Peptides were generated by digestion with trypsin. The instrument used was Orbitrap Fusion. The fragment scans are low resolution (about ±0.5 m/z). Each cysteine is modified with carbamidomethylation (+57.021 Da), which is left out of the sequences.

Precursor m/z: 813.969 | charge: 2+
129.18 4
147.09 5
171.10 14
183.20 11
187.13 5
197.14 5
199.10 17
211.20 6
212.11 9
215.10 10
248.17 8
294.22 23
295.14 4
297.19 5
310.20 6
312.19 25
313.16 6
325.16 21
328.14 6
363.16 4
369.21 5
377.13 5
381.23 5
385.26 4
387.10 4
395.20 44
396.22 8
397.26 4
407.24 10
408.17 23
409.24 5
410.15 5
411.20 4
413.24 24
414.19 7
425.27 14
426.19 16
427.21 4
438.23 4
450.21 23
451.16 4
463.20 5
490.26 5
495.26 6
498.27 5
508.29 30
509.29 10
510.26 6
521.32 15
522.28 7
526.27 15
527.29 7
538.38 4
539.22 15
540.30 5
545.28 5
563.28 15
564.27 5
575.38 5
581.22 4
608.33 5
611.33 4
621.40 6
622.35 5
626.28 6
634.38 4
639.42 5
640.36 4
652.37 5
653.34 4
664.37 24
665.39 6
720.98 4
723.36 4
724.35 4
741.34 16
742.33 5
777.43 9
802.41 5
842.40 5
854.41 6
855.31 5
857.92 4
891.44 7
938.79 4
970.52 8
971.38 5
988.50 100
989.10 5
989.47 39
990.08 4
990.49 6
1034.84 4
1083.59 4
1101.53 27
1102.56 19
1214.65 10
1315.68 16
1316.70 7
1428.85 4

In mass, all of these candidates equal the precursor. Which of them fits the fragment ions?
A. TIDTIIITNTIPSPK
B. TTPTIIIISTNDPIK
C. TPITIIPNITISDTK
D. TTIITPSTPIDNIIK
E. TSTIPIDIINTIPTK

C, TPITIIPNITISDTK.

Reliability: 0.99
Annotated peaks: y1-18 at 129.18, y1 at 147.09, a2 at 171.10, b2 at 199.10, y2 at 248.17, b3-18 at 294.22, b3 at 312.19, y3 at 363.16, a4 at 385.26, b4-18 at 395.20, b4 at 413.24, b4 13C at 414.19, y4 at 450.21, y4 13C at 451.16, a5 at 498.27, b5-18 at 508.29, b5-18 13C at 509.29, b5 at 526.27, b5 13C at 527.29, y5-18 at 545.28, y5 at 563.28, y5 13C at 564.27, a6 at 611.33, b6-18 at 621.40, b6 at 639.42, y6 at 664.37, y6 13C at 665.39, y7 at 777.43, y8 at 891.44, y9-18 at 970.52, y9-18 13C at 971.38, y9 at 988.50, y10-18 at 1083.59, y10 at 1101.53, y10 13C at 1102.56, y11 at 1214.65, y12 at 1315.68, y12 13C at 1316.70, y13 at 1428.85